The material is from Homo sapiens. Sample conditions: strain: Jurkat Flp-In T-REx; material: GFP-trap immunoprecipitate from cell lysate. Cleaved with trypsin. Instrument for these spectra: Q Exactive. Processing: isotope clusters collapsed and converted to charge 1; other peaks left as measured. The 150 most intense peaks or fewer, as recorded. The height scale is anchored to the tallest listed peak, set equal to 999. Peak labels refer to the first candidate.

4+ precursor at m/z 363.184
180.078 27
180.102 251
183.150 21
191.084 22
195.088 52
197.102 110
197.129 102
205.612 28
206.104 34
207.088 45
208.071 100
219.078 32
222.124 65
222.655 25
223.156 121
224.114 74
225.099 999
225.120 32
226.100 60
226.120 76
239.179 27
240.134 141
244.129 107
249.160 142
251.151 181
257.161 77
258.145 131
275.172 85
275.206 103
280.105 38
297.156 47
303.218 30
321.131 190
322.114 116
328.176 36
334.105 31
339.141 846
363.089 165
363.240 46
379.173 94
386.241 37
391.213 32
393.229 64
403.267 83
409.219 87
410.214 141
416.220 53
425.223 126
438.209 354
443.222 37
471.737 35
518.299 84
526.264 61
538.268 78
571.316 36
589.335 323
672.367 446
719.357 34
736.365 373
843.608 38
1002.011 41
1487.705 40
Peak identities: b2 = 225.099, b3 = 339.141, y6-CH4SO = 672.367, y6 = 736.365, b4 = 438.209, y5 = 589.335, b3-H2O = 321.131, a4 = 410.214, y2-NH3 = 258.145, y7 2+ = 425.223, b3-NH3 = 322.114, a2 = 197.102, int(DK) = 244.129, y10 3+ = 409.219, y2 = 275.172, y4 = 518.299, y3 = 403.267, y2-H2O = 257.161, y7-CH4SO 2+ = 393.229, b2 iso1 = 226.100, y7-H2O 2+ = 416.220, b2-H2O = 207.088, y3-NH3 = 386.241, y5-H2O = 571.316, int(M[Oxidation]A) = 219.078, int(M[Oxidation]AD) = 334.105, int(M[Oxidation]A-CO) = 191.084
Best candidate: SHNVYIM[Oxidation]ADKQK, probability 0.99
Monoisotopic mass: 1448.7082 Da | Bond coverage: 9 of 11 | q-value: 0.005 | Precursor neutral mass: 1448.707 Da | Cleavage: one end was not made by the enzyme